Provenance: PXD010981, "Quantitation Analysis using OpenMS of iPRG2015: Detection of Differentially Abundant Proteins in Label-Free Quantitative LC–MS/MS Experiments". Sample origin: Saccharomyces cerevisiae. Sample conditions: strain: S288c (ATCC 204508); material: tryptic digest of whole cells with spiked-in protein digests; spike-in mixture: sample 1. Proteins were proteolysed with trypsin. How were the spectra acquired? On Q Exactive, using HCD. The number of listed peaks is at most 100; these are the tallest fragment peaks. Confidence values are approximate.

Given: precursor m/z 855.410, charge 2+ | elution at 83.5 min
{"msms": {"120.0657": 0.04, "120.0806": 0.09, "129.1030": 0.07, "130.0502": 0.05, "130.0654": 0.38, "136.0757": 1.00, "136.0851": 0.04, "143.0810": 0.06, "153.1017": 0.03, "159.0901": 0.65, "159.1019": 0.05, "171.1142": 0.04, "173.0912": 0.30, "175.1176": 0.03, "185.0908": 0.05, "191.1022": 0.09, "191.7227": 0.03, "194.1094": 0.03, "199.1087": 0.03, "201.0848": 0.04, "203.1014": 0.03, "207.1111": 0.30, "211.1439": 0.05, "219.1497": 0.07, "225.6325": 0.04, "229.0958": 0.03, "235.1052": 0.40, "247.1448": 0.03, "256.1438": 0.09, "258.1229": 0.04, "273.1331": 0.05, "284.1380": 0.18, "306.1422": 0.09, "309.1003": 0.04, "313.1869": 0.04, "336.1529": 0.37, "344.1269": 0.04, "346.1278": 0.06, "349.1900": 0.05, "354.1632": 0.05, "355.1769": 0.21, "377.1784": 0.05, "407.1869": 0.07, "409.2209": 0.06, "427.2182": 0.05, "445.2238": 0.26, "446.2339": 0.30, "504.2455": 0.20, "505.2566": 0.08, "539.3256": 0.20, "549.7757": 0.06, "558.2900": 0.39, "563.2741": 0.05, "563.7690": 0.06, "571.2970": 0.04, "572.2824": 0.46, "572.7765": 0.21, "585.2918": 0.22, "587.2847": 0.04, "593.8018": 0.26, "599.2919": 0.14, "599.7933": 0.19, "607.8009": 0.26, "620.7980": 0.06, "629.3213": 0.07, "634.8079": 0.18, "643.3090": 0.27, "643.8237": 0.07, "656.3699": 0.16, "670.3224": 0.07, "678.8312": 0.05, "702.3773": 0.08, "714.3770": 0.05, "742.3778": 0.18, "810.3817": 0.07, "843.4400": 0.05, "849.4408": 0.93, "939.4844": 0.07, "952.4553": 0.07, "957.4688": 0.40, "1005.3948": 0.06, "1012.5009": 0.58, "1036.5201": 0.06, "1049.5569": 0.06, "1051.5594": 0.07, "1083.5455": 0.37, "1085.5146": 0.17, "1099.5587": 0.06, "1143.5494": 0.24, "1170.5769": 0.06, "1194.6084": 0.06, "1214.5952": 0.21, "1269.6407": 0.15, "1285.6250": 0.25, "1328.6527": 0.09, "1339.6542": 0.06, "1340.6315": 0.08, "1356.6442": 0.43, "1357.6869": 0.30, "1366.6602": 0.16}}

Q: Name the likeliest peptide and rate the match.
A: YGITHGLTNWAAAYAT - 0.99

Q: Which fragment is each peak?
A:
- y1, 120.0657
- y2, 191.1022
- y3, 354.1632
- b5, 572.2824
- b7, 742.3778
- b8, 843.4400
- b9, 957.4688
- b10, 1143.5494
- b11, 1214.5952
- b11^2+, 607.8009
- b12, 1285.6250
- b12^2+, 643.3090
- b13, 1356.6442
- b13^2+, 678.8312
- y2-H2O, 173.0912
- y3-H2O, 336.1529
- y4-H2O, 407.1869
- b9-H2O, 939.4844
- b10-H2O^2+, 563.2741
- b10-NH3^2+, 563.7690
- b11-NH3^2+, 599.2919
- b12-NH3^2+, 634.8079
- b13-NH3, 1339.6542
- b13-NH3^2+, 670.3224
- internal AAY, 306.1422
- internal AAAY, 377.1784
- Y immonium, 136.0757
- W immonium, 159.0901
- b11-NH3^2+ M+1, 599.7933

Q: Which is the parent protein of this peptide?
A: Large ribosomal subunit protein uL18 (RPL5, P26321), residues 86 to 101.